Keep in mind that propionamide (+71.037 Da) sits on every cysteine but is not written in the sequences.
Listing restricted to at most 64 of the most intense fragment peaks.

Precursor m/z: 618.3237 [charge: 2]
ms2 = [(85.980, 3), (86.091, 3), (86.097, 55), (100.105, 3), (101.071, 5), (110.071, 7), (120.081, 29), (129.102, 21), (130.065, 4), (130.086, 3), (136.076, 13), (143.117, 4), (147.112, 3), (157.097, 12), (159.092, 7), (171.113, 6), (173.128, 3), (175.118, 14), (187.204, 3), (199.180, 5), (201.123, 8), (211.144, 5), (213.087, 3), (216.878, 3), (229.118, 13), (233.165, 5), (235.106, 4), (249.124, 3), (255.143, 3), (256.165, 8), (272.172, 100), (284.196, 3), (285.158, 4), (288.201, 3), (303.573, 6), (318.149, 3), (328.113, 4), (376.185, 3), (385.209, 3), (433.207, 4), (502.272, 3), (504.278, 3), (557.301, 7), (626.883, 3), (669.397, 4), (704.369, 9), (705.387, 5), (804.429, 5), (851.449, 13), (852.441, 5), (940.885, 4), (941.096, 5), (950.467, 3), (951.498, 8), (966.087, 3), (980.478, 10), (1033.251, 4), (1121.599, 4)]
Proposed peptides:
1. GVVEFFGLDPR | 99%
Modified residues: none
Elemental formula: C58H86N14O16
Monoisotopic mass: 1234.6346 Da
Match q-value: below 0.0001
Source protein: Serine palmitoyltransferase long chain base subunit 3 (SPTLC3, A0ABI0NZP2)
Organism: Bos taurus
Matched peaks: 86.097: Imm-L/I, 120.081: Imm-F, 129.102: a2, 143.117: int(GL-CO), 157.097: b2, 171.113: int(GL), 175.118: y1, 201.123: int(VE-CO), 213.087: int(DP), 229.118: int(VE), 255.143: y2-NH3, 256.165: b3, 272.172: y2, 376.185: int(VEF), 385.209: b4, 433.207: int(FGLD), 557.301: y5, 704.369: y6, 851.449: y7, 980.478: y8

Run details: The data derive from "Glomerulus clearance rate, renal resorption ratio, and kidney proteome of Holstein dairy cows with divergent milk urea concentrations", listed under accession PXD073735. Species sampled: Bos taurus. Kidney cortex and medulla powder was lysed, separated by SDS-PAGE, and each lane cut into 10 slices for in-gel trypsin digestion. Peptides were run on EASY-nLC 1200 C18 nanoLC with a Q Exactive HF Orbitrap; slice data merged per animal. Conditions of this sample: strain: German Holstein; material: kidney cortex and medulla; medium: total mixed ration, 15% crude protein. Digest: trypsin. MS/MS acquired on Q Exactive HF.